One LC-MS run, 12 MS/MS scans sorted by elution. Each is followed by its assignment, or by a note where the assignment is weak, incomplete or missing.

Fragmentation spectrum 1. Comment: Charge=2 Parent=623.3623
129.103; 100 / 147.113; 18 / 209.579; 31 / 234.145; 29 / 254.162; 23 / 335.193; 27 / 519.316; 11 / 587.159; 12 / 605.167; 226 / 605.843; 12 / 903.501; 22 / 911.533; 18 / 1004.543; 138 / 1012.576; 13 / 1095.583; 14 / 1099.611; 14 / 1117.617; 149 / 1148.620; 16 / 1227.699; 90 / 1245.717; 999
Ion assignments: {"y1": 147.113, "y2": 234.145, "y3": 335.193, "y5": 519.316, "y9": 1004.543, "y10": 1117.617, "b8": 911.533, "b9": 1012.576, "b10": 1099.611, "y1-H2O": 129.103, "parent": 1245.717}
Possible peptides:
#1 KLNENKALTSK - secure

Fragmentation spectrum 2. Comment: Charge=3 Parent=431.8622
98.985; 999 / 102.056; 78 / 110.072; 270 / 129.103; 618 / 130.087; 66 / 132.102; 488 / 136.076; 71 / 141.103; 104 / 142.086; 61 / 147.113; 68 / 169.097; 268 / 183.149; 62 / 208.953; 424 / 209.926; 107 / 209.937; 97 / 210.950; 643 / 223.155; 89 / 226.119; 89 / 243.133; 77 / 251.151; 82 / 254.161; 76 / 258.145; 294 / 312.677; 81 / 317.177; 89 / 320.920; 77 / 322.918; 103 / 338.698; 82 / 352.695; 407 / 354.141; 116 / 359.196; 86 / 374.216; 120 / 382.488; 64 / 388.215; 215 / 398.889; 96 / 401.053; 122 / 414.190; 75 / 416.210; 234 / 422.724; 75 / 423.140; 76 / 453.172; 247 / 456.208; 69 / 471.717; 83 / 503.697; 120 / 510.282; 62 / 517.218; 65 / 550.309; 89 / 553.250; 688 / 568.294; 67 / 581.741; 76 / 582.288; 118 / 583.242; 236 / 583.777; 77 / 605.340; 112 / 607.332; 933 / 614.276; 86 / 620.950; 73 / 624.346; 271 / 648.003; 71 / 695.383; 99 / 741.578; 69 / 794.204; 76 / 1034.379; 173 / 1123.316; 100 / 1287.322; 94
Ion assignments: {"y1": 132.102, "y5": 614.276, "y10²⁺": 583.242, "b4": 456.208, "b9²⁺": 517.218, "b10²⁺": 581.741, "y2-H2O": 243.133, "E immonium": 102.056, "H immonium": 110.072}
Possible peptides:
#1 KPDDSHTHDEL - probable

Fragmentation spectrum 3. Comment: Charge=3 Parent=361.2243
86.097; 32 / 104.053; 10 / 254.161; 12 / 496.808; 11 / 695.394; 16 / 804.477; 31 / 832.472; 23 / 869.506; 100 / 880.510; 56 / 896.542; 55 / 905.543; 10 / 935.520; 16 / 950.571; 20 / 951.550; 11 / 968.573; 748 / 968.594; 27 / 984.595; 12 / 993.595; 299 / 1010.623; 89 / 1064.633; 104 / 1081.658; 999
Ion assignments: {"y8": 1010.623, "b6": 695.394, "b8": 950.571, "y7-NH3": 896.542, "y8-NH3": 993.595, "y8-H2O²⁺": 496.808, "parent": 1081.658, "L/I immonium": 86.097}
Possible peptides:
#1 APVRRDRVL - probable

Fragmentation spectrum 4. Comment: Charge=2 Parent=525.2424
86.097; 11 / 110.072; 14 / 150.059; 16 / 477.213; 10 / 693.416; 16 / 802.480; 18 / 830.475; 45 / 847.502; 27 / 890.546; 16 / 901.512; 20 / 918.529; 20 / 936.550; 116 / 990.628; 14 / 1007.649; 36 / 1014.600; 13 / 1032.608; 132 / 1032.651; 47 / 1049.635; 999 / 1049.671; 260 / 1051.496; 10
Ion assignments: {"y1": 150.059}
Possible peptides:
#1 SPMNKSPSAM - uncertain

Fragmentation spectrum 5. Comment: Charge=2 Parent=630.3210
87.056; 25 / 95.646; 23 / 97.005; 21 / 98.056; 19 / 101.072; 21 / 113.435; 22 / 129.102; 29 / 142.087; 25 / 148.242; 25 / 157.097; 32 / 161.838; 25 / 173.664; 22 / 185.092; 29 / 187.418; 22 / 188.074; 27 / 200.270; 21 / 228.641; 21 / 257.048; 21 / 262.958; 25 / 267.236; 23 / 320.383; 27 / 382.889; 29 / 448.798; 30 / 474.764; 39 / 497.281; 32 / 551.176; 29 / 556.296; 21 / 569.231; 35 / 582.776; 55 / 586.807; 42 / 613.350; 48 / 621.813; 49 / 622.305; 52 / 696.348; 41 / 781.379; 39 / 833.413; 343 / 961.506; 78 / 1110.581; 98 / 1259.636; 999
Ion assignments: {"y5": 696.348, "y6": 833.413, "y7": 961.506, "y9²⁺": 586.807, "b2": 185.092, "b9": 1110.581, "a2": 157.097, "parent-NH3²⁺": 621.813, "parent": 1259.636, "N immonium": 87.056}
Possible peptides:
#1 SPNKHNRLYM - secure

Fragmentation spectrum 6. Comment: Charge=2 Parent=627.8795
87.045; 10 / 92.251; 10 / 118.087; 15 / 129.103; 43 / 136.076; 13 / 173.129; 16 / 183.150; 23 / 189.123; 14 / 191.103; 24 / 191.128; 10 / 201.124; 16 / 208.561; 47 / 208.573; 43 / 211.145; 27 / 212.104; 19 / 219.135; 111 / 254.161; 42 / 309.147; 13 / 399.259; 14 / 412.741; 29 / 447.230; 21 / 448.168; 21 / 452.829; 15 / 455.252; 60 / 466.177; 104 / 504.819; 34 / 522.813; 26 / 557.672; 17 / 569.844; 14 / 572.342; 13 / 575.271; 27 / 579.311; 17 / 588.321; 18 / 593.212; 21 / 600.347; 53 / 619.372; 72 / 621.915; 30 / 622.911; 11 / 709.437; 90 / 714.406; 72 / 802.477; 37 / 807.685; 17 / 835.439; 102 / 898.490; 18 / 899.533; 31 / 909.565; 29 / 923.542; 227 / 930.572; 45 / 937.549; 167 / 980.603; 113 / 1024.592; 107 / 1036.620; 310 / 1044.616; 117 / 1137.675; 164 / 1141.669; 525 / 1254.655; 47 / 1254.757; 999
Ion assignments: {"y1": 118.087, "y2": 219.135, "y7": 802.477, "y8": 930.572, "y9": 1044.616, "y9²⁺": 522.813, "y10": 1141.669, "b2": 211.145, "b8": 937.549, "b9": 1036.620, "b10": 1137.675, "y2-H2O": 201.124, "y4-H2O": 399.259, "a2": 183.150, "a8": 909.565, "parent-NH3²⁺": 619.372, "parent": 1254.757}
Possible peptides:
#1 LPNKQRTVVTV - secure

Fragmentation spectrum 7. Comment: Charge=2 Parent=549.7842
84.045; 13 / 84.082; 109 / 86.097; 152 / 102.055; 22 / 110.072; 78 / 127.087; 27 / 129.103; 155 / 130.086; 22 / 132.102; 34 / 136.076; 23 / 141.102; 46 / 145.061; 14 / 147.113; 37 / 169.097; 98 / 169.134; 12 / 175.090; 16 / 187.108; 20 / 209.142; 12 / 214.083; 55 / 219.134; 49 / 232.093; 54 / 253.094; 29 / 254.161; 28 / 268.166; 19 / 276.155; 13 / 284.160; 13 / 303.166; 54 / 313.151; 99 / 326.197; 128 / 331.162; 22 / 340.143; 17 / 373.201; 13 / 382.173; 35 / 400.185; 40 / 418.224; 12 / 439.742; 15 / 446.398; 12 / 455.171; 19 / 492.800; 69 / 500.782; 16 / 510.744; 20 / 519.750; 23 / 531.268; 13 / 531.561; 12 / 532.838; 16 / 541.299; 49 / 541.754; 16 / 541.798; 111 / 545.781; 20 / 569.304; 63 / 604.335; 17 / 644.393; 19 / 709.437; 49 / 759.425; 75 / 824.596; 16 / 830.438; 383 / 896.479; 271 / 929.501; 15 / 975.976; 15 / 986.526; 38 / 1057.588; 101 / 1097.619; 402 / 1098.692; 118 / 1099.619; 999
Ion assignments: {"y1": 147.113, "y2": 276.155, "y6": 644.393, "y7": 759.425, "y8": 896.479, "b3": 340.143, "b4": 455.171, "y1-H2O": 129.103, "y1-NH3": 130.086, "y8-H2O²⁺": 439.742, "a2": 175.090, "E-H2O immonium": 84.045, "K-NH3 immonium": 84.082, "L/I immonium": 86.097, "E immonium": 102.055, "H immonium": 110.072}
Possible peptides:
#1 AMHDIIAAEK - secure

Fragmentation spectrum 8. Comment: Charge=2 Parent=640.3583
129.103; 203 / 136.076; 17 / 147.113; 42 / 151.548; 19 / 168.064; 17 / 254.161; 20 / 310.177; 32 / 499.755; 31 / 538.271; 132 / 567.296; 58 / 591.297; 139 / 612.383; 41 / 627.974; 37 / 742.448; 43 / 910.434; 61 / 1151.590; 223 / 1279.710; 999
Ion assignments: {"y1": 147.113, "y2": 310.177, "y4": 538.271, "y8": 910.434, "b7": 742.448, "y1-H2O": 129.103, "parent": 1279.710, "Y immonium": 136.076}
Possible peptides:
#1 KLKSDGIPMYK - secure

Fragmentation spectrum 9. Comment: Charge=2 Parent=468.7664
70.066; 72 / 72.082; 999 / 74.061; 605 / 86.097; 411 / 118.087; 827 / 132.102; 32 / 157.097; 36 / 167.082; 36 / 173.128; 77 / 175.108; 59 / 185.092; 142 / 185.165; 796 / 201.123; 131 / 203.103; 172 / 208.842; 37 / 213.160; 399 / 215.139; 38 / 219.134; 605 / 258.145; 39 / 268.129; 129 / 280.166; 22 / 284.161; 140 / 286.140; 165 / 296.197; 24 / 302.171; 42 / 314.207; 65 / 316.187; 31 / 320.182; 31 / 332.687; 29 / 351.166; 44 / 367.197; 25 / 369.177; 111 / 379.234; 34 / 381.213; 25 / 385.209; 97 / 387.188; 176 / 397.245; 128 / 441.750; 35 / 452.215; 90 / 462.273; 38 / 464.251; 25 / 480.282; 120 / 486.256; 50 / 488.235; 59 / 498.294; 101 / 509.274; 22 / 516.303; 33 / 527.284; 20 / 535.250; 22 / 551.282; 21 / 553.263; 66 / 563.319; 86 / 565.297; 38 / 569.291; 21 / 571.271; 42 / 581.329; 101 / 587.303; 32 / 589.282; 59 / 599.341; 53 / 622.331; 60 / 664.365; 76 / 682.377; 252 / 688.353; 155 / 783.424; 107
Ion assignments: {"y1": 118.087, "y2": 219.134, "y3": 320.182, "b2": 213.160, "b3": 314.207, "b5": 516.303, "y2-H2O": 201.123, "y3-H2O": 302.171, "b3-H2O": 296.197, "b4-H2O": 397.245, "b5-H2O": 498.294, "b6-H2O": 599.341, "a2": 185.165, "int TT-CO": 175.108, "int TT-H2O": 185.092, "int TT": 203.103, "int LT": 215.139, "int LTT": 316.187, "V immonium": 72.082, "T immonium": 74.061, "L/I immonium": 86.097}
Possible peptides:
#1 VLTTTTTTV - secure

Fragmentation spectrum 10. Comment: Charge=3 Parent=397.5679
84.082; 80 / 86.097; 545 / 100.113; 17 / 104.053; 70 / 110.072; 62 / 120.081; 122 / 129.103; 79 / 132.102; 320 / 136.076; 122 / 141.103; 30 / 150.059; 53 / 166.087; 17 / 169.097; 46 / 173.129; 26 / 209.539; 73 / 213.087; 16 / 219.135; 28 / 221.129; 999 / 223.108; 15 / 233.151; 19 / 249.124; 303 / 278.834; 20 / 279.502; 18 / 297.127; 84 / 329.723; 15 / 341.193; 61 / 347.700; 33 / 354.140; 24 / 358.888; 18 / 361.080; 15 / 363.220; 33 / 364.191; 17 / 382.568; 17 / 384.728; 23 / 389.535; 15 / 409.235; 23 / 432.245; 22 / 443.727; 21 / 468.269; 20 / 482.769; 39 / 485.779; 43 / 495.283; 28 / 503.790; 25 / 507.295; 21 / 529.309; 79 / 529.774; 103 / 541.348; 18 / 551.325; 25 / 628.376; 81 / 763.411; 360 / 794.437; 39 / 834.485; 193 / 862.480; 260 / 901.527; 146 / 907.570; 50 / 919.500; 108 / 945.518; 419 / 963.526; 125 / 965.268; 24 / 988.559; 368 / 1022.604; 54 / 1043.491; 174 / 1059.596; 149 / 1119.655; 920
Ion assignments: {"y1": 132.102, "y2": 219.135, "y4": 495.283, "y7": 907.570, "y8": 1022.604, "y9": 1119.655, "b2": 169.097, "b9": 1059.596, "y3-H2O": 364.191, "y9-H2O²⁺": 551.325, "a2": 141.103, "K-NH3 immonium": 84.082, "L/I immonium": 86.097, "Y immonium": 136.076}
Possible peptides:
#1 APDRKKLYSL - secure

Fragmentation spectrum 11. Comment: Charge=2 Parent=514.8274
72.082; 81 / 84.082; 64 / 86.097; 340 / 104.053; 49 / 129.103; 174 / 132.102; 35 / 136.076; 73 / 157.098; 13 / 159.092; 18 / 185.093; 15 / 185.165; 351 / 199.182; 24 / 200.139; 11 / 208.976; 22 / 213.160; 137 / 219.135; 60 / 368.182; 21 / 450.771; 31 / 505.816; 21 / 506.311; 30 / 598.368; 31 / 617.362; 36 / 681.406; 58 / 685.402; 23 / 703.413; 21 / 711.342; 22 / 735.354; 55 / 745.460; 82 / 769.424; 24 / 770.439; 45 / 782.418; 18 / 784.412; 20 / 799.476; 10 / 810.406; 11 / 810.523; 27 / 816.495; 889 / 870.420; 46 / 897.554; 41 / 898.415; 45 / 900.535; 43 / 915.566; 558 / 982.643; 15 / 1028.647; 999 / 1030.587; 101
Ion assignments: {"y1": 132.102, "y2": 219.135, "y5": 617.362, "y6": 745.460, "y7": 816.495, "y8": 915.566, "b2": 213.160, "b7": 810.523, "b8": 897.554, "y7-NH3": 799.476, "a2": 185.165, "parent-NH3²⁺": 506.311, "parent": 1028.647, "int AK": 200.139, "V immonium": 72.082, "K-NH3 immonium": 84.082, "L/I immonium": 86.097}
Possible peptides:
#1 IVAKRLESL - secure

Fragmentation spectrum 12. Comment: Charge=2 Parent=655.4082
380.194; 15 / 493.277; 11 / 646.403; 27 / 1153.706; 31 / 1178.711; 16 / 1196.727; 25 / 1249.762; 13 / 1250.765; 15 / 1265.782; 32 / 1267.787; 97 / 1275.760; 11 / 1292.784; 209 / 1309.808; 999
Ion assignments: {"y10": 1153.706, "b10": 1178.711, "parent-H2O²⁺": 646.403, "parent": 1309.808}
Possible peptides:
#1 RPRETRVIAVL - uncertain

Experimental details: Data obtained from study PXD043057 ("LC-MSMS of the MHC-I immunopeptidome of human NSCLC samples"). In terms of species, the sample is from Homo sapiens. Sample conditions: material: lung tumor tissue; clinical group: non-small cell lung carcinoma; extract: MHC class I immunoprecipitation (W6/32), eluted peptides. No protease digestion was performed before the peptides were measured. Instrument = orbitrap.